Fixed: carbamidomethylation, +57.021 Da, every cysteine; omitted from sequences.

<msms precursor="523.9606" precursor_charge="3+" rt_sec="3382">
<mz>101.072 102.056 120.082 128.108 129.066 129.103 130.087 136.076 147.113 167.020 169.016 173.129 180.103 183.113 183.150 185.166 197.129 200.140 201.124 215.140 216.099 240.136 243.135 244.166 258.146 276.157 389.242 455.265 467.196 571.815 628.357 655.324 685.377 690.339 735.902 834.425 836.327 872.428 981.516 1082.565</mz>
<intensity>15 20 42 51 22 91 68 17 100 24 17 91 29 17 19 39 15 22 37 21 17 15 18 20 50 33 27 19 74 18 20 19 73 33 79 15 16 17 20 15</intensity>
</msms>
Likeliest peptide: VTNINDRSAPILEK
Confidence in the match: 99%
Not ruled out: nothing close
PTMs: none; Calculated monoisotopic mass: 1568.8522 Da; Explained intensity: 58%; Bonds covered: 7 of 13; Protein match: WAS/WASL-interacting protein family member 2 (WIPF2, Q8TF74); Species: Homo sapiens; Observed mass: 1568.860 Da; Order not fixed by the main ion series: N5-I11
Interpreted peaks: 102.056 (immonium E) | 129.103 (y1-H2O) | 130.087 (y1-NH3) | 147.113 (y1) | 173.129 (a2) | 183.113 (b2-H2O) | 201.124 (b2) | 215.140 (int LE-CO) | 216.099 (int TN) | 243.135 (int LE) | 258.146 (y2-H2O) | 276.157 (y2) | 389.242 (y3) | 571.815 (y10^2+) | 628.357 (y11^2+) | 685.377 (y12^2+) | 735.902 (y13^2+)

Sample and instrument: The specimen is from Homo sapiens. The sample: method: Q Exactive, LC-MS/MS. Digest: trypsin. Peptides were fragmented with HCD.